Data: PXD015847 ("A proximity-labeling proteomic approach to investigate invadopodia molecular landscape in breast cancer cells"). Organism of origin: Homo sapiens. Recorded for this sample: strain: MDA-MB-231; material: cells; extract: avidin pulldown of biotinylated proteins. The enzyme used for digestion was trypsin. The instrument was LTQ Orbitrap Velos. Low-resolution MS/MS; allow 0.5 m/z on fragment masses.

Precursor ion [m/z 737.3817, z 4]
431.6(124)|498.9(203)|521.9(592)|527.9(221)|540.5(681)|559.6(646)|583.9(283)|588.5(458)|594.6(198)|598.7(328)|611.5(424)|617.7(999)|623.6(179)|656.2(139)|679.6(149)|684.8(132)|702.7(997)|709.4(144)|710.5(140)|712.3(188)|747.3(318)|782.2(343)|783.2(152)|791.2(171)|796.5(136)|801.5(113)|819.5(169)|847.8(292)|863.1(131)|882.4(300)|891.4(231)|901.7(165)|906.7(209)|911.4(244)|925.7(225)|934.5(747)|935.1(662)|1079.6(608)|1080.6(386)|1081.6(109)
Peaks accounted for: 709.4: y6, 796.5: y7 +S, 911.4: y8 +D, 1079.6: y10 +PA, 540.5: y10++, 819.5: y16++, 863.1: y17++ +S, 801.5: b8, 747.3: b15++, 498.9: b15+++, 527.9: b16+++ +S, 847.8: b17++ +L, 594.6: b18+++ +S, 623.6: b19+++ +S, 679.6: b21+++ +PA, 925.7: b19-H2O++, 791.2: b16++ or y24+++, 891.4: y18++ or b18++, 934.5: b19++ or b28+++, 1080.6: y10 13C
ID: KPPRPGAPGH[+57.0215]LGSLASLSSPADSYNEGVK
Certainty: 15%
Could also be: [+57.0215]-KPPRPGAPGHLGSLASLSSPADSYNEGVK (15%); K[+57.0215]PPRPGAPGHLGSLASLSSPADSYNEGVK (5%)
The doubt is over which residue is modified.